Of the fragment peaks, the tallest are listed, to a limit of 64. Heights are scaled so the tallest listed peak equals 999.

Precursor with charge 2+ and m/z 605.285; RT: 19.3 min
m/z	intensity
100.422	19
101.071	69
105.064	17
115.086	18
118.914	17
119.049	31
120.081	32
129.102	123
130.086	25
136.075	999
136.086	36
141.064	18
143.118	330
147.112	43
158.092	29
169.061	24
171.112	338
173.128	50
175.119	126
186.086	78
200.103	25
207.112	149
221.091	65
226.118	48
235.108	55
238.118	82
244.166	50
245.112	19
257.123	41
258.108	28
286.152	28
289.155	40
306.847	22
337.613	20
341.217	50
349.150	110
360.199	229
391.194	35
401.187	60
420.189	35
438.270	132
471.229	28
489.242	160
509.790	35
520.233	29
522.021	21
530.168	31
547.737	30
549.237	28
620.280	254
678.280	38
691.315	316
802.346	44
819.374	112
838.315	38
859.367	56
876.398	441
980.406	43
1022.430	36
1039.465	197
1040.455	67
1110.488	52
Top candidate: VAYGQAMEGQR
Chance of being right: 99%
Mods: none; Molecular formula: C50H80N16O17S; Calculated mass: 1208.5608 Da; Backbone bonds with an ion: 9 of 10; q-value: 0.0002; From protein: Venom factor isoform X1 (LOC106592053, A0ABM3DZ83); Position in protein: 831-841; Neutral mass: 1208.555 Da
Peaks accounted for:
ion	m/z
y1	175.119
y3	360.199
y4	489.242
y5	620.280
y6	691.315
y7	819.374
y8	876.398
y9	1039.465
y9^2	520.233
y10	1110.488
b2	171.112
b4	391.194
y1-NH3	158.092
y2-NH3	286.152
y4-H2O	471.229
y7-NH3	802.346
y7-H2O^2	401.187
y8-NH3	859.367
y9-NH3	1022.430
a2	143.118
internal-GQ	186.086
internal-QA	200.103
internal-AY-CO	207.112
internal-YG	221.091
internal-AY	235.108
internal-GQA	257.123
internal-YGQ	349.150
internal-AYGQ	420.189
immonium Q	101.071
immonium Y	136.075

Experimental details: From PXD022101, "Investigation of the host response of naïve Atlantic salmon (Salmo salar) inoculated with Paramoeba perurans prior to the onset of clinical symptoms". The sample comes from Salmo salar. Serum diluted in Tris/SDS buffer, reduced with DTT, FASP clean-up, iodoacetamide alkylation, trypsin digestion, C18 StageTip desalting; 60 min C18 nanoLC gradient, Q Exactive data-dependent top-12 HCD, label-free. Recorded for this sample: material: blood serum. Digestion: trypsin. Measured on Q Exactive (HCD).